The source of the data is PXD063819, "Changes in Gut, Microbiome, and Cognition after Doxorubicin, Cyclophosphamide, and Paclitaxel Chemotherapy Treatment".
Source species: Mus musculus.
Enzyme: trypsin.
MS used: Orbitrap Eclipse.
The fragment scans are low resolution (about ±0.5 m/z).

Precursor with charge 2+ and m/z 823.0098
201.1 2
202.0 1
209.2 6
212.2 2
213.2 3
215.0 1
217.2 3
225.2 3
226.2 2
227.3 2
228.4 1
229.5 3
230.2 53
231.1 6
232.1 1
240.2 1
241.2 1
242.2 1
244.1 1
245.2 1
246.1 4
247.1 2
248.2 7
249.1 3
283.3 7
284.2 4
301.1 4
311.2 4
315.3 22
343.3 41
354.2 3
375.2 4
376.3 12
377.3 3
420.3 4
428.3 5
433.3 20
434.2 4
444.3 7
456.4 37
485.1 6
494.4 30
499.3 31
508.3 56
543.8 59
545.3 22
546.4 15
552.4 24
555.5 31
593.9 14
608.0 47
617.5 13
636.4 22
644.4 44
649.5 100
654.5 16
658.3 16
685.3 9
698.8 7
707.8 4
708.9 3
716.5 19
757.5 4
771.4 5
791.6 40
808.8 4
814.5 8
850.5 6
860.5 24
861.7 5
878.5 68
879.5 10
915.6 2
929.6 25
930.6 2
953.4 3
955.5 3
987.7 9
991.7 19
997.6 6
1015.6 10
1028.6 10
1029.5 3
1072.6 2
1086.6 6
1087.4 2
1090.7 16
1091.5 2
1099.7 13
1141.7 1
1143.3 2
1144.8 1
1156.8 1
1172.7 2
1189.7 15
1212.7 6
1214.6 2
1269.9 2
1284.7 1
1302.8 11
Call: [TMT6plex]-LLVVC[Carbamidomethyl]DVALGK[TMT6plex]
Probability: 0.99
Other contenders: -
Modified residues: a TMT 6/10/11-plex tag on the N-terminus, carbamidomethylation on C5 and a TMT 6/10/11-plex tag on K11 | Calculated monoisotopic mass: 1644.0050 Da | Precursor error: +0.0 ppm | Share of listed intensity explained: 31% | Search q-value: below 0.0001 | Source protein: Protein mono-ADP-ribosyltransferase PARP4 (Parp4, E9PYK3) | Location: 492-502
Assignments: 376.3 (y1); 433.3 (y2); 546.4 (y3); 617.5 (y4); 716.5 (y5); 991.7 (y7); 1090.7 (y8); 1189.7 (y9); 1302.8 (y10); 343.3 (b1); 456.4 (b2); 555.5 (b3); 654.5 (b4); 929.6 (b6); 1028.6 (b7); 1099.7 (b8); 1212.7 (b9); 1072.6 (y8-H2O); 636.4 (b4-H2O); 315.3 (a1); 428.3 (a2); 377.3 (y1 13C); 434.2 (y2 13C); 930.6 (b6 13C); 1029.5 (b7 13C); 1091.5 (y8 13C)